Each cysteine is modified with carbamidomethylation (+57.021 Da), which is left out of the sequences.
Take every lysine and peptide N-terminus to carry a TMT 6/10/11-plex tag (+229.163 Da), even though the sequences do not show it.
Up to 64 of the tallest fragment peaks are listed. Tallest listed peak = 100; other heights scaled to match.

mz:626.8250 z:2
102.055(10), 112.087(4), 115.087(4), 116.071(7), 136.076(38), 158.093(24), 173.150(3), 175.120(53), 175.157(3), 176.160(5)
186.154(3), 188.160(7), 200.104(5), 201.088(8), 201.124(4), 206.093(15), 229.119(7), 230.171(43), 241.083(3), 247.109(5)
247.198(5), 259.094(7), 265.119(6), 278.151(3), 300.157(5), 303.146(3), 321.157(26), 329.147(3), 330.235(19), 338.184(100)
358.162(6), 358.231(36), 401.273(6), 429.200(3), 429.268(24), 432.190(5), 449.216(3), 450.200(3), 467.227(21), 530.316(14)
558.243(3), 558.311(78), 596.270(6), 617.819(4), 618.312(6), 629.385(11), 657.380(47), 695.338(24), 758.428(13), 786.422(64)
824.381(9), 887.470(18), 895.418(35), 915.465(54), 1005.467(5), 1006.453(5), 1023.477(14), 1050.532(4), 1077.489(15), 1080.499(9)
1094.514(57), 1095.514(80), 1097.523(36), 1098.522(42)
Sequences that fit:
- QAEVEEYR (99%)
Modified residues: only the fixed ones; Calculated mass: 1251.6298 Da; Precursor mass error: +4.5 ppm; Explained intensity: 70%; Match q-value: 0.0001; Neutral mass: 1251.635 Da
Matched peaks:
102.055 immonium E
112.087 immonium R-NH3
136.076 immonium Y
158.093 y1-NH3
175.120 y1
201.088 int AE
201.124 int EV-CO
229.119 int EV
230.171 whole tag
241.083 int EE-H2O
259.094 int EE
300.157 int AEV
321.157 y2-NH3
330.235 a1
338.184 y2
358.162 int EVE
358.231 b1
401.273 a2
429.200 int AEVE
429.268 b2
449.216 y3-H2O
450.200 y3-NH3
467.227 y3
530.316 a3
558.311 b3
596.270 y4
617.819 prec-H2O++
618.312 prec-NH3++
629.385 a4
657.380 b4
695.338 y5
758.428 a5
786.422 b5
824.381 y6
887.470 a6
895.418 y7
915.465 b6

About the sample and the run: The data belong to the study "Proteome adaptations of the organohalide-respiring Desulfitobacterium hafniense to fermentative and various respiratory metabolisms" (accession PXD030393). Derived from Desulfitobacterium hafniense DCB-2. Conditions of this sample: strain: DCB-2; material: cells; extract: OFF-Gel peptide fraction; fraction: 01. The proteins underwent trypsin digestion. The instrument was Orbitrap Fusion Lumos, and the fragmentation method was HCD.